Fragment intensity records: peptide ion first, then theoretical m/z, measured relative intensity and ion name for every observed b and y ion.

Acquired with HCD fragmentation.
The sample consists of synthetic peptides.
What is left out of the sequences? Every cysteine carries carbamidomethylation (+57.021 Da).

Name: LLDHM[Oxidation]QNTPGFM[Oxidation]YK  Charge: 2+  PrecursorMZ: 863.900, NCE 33
147.1128	47	y1
227.1754	10	b2
310.1761	67	y2
342.2024	6	b3
457.2115	37	y3
479.2613	47	b4
485.2266	6	b8^2
604.2800	15	y4
626.2966	22	b5
635.7979	5	b11^2
661.3014	60	y5
693.3025	17	y11^2
750.8159	9	y12^2
754.3552	16	b6
758.3542	100	y6
859.4019	19	y7
868.3982	14	b7
969.4459	31	b8
973.4448	19	y8
1101.5034	16	y9
1123.5200	9	b10
1248.5388	6	y10
1270.5885	12	b11

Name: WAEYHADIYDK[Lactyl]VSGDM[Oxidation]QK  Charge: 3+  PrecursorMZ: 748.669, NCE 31
138.0893	1	y2^2
147.1128	14	y1
269.1205	1	y4^2
275.1714	5	y2
341.1472	2	y6^2
344.1479	4	b5^2
390.6815	2	y7^2
422.2068	8	y3
490.7395	3	y8^2
537.2337	5	y4
548.2530	5	y9^2
550.2296	2	b4
594.2552	18	y5
629.7846	1	y10^2
632.7671	2	b10^2
681.2872	100	y6
687.2885	6	b5
732.8251	1	b11^2
758.3256	7	b6
780.3557	31	y7
782.3594	3	b12^2
825.8754	1	b13^2
847.8881	1	y14^2
873.3526	16	b7
980.4717	7	y8
986.4366	15	b8
993.9411	1	y16^2
1029.4597	4	y17^2
1095.4987	9	y9
1149.5000	7	b9
1258.5620	1	y10
1264.5270	23	b10
1371.6461	1	y11
1464.6431	6	b11
1486.6730	1	y12
1557.7101	1	y13
1694.7690	1	y14

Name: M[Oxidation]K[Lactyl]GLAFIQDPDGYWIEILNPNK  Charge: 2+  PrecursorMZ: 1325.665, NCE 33
147.1128	4	y1
261.1557	17	y2
348.1588	90	b2
358.2085	91	y3
405.1802	100	b3
472.2514	43	y4
518.2643	51	b4
585.3355	25	y5
589.3014	31	b5
698.4196	21	y6
736.3698	21	b6
827.4622	26	y7
849.4539	7	b7
940.5462	16	y8
977.5125	3	b8
1092.5394	6	b9
1126.6255	16	y9
1289.6888	2	y10
1346.7103	16	y11
1461.7373	2	y12
1524.7039	4	b13
1558.7900	45	y13
1673.8170	10	y14
1801.8755	5	y15
1914.9596	4	y16

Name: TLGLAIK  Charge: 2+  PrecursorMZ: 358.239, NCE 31
147.1128	53	y1
215.1390	1	b2
222.6627	1	y4^2
260.1969	3	y2
272.1605	60	b3
331.2340	31	y3
385.2445	35	b4
444.3181	100	y4
456.2816	4	b5
569.3657	2	b6

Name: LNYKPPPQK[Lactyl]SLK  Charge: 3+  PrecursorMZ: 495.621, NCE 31
147.1128	11	y1
228.1343	25	b2
260.1969	1	y2
274.1761	1	y4^2
308.6763	3	b5^2
347.2289	5	y3
357.2027	6	b6^2
386.7318	5	y6^2
391.1976	2	b3
435.2582	16	y7^2
483.7846	88	y8^2
519.2925	1	b4
547.3450	12	y4
547.8320	17	y9^2
569.8164	1	b9^2
616.3453	5	b5
629.3637	4	y10^2
675.4036	9	y5
686.3852	13	y11^2
713.3981	1	b6
772.4564	24	y6
869.5091	21	y7
938.5094	1	b8
966.5618	100	y8
1094.6569	3	y9
1225.6576	1	b10